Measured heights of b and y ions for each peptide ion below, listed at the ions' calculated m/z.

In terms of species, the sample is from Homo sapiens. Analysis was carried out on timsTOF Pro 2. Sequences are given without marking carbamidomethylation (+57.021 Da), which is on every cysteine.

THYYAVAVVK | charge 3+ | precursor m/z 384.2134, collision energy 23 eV
402.177;88 b3,
416.287;97 y4,
515.355;71 y5,
565.241;100 b4,
636.278;100 b5,
735.346;30 b6,
806.383;61 b7

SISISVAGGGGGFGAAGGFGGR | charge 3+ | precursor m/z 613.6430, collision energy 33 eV
375.188;100 y9^2+,
436.230;59 y4,
493.252;74 y5,
550.273;70 y6,
621.310;71 y7,
692.347;17 y8,
749.369;99 y9,
896.437;71 y10,
953.459;95 y11,
1010.480;83 y12,
1181.545;93 y15

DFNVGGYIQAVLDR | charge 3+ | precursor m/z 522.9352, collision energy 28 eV
377.146;14 b3,
403.230;44 y3,
476.214;39 b4,
489.274;24 y8^2+,
502.298;37 y4,
533.235;35 b5,
573.336;30 y5,
590.257;15 b6,
701.394;100 y6,
753.320;19 b7,
814.478;18 y7,
866.404;13 b8,
1034.563;26 y9,
1091.584;21 y10

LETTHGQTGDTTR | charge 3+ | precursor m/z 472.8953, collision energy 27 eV
377.214;61 y3,
434.712;71 b8^2+,
486.728;100 y9^2+,
492.241;66 y4,
537.252;81 y10^2+,
549.263;75 y5,
587.776;60 y11^2+,
650.310;97 y6,
652.297;57 y12^2+,
778.369;79 y7,
835.390;49 y8,
972.449;24 y9,
1073.497;24 y10

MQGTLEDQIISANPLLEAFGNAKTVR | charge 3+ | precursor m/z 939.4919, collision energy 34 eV
317.128;100 b3,
418.175;81 b4,
531.260;62 b5,
546.793;74 y10^2+,
745.432;48 y7,
765.425;55 y14^2+,
800.944;38 y15^2+,
844.460;77 y16^2+,
963.537;31 y9,
1021.573;74 y19^2+,
1079.087;82 y20^2+,
1129.556;61 b10,
1143.608;98 y21^2+,
1205.664;71 y11,
1279.185;56 y24^2+